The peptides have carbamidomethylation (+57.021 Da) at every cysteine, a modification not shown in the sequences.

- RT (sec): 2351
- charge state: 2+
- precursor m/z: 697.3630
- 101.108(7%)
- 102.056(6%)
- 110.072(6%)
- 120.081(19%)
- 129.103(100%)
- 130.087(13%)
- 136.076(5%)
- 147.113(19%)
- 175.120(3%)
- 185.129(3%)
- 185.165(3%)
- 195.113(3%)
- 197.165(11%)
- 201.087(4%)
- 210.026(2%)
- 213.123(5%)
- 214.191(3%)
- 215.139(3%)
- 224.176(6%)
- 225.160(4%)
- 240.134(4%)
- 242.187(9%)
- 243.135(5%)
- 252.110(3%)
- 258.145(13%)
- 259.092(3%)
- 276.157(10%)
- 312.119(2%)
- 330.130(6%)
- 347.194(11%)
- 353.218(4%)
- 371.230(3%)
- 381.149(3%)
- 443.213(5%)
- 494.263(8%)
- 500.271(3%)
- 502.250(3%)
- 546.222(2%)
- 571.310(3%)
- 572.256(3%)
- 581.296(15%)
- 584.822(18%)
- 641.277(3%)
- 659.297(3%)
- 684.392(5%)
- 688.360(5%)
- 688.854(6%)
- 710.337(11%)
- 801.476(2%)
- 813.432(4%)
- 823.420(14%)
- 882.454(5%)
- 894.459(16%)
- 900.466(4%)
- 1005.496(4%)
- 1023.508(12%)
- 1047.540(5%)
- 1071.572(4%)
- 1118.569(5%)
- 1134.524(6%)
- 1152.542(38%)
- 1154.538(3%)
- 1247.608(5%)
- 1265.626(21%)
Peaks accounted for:
m/z 129.103: y1-18
m/z 1152.542: y10
m/z 1265.626: y11
m/z 120.081: imm. F
m/z 147.113: y1
m/z 894.459: y8
m/z 581.296: y5
m/z 823.420: y7
m/z 258.145: y2-18
m/z 130.087: y1-17
m/z 1023.508: y9
m/z 710.337: y6
m/z 347.194: y3
m/z 276.157: y2
m/z 242.187: b2
m/z 494.263: y4
m/z 101.108: a1
m/z 102.056: imm. E
m/z 1134.524: y10-18
m/z 224.176: b2-18
m/z 330.130: internal EEA
m/z 688.854: parent-17^2
m/z 1118.569: b10
m/z 688.360: parent-18^2
m/z 1047.540: b9
m/z 243.135: internal LE
m/z 684.392: b6
m/z 882.454: b8-18
m/z 1247.608: b11
m/z 443.213: internal LEEA
m/z 813.432: b7
m/z 353.218: b3-18
m/z 225.160: b2-17
m/z 900.466: b8
m/z 201.087: internal EA
m/z 1005.496: y9-18
m/z 371.230: b3
m/z 215.139: internal LE-28
m/z 500.271: b4
m/z 571.310: b5
m/z 259.092: internal EE
m/z 214.191: a2
m/z 185.129: internal AL
m/z 312.119: internal EEA-18
Assignment: KLEEALESFAEK [confident]
Elemental formula: C62H100N14O22
Precursor error: -1.6 ppm

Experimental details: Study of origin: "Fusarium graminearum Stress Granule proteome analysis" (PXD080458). Species of origin: Fusarium graminearum. The sample: extract: stress granule-enriched fraction. Cleaved with trypsin. Note that the instrument was Q Exactive.